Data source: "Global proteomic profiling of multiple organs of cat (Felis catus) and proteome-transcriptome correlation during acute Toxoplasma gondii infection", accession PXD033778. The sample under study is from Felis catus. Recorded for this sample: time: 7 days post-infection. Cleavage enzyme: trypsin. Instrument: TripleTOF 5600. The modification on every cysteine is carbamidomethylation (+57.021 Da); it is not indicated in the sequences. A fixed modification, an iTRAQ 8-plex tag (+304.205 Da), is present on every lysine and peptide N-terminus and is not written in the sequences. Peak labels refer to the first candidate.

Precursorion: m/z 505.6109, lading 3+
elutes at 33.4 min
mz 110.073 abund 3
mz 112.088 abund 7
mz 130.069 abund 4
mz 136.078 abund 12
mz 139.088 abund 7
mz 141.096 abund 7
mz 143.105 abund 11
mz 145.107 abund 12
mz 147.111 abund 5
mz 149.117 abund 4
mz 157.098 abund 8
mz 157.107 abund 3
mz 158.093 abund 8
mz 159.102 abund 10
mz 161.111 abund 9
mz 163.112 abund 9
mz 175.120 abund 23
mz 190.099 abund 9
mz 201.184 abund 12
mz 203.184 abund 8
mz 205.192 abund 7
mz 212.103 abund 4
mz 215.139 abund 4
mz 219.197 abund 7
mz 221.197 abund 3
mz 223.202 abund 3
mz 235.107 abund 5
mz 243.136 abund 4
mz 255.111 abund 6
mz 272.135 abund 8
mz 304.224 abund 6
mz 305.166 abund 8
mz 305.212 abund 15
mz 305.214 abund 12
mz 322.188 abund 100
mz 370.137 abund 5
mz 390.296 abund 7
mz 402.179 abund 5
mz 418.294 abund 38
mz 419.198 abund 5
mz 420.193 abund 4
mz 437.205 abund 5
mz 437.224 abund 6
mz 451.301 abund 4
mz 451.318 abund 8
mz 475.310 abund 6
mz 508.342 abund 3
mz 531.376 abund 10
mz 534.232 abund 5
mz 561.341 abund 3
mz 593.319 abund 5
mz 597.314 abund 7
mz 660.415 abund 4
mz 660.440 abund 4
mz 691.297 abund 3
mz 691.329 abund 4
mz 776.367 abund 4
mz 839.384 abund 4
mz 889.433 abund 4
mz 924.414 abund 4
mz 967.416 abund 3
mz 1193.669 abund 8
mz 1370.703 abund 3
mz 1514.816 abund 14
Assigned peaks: 112.088 = imm. R-17 | 158.093 = y1-17 | 175.120 = y1 | 215.139 = int(LE-28) | 243.136 = int(LE) | 272.135 = int(DR) | 305.166 = y2-17 | 305.214 = intact tag | 322.188 = y2 | 390.296 = a1 | 418.294 = b1 | 419.198 = y3-18 | 420.193 = y3-17 | 531.376 = b2 | 534.232 = int(FDRD) | 593.319 = y4 | 660.415 = b3 | 691.329 = y5-17 | 967.416 = y7-17 | 1193.669 = b7
Shortlist: {"ILEFDRDFR": "near certain, 99%"}
Elemental formula: C62[13C]7H107N18[15N]O19 | Calculated monoisotopic mass: 1513.8196 Da | Precursor mass error: -5.7 ppm | Intensity explained: 48% | Bonds covered: 6 of 8 | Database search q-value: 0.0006 | From protein: Unconventional myosin-Id (MYO1E, A0ABI7Y7B4) | Taxon: Felis catus | Residues whose order the peaks leave open: F4-D5, R6-D7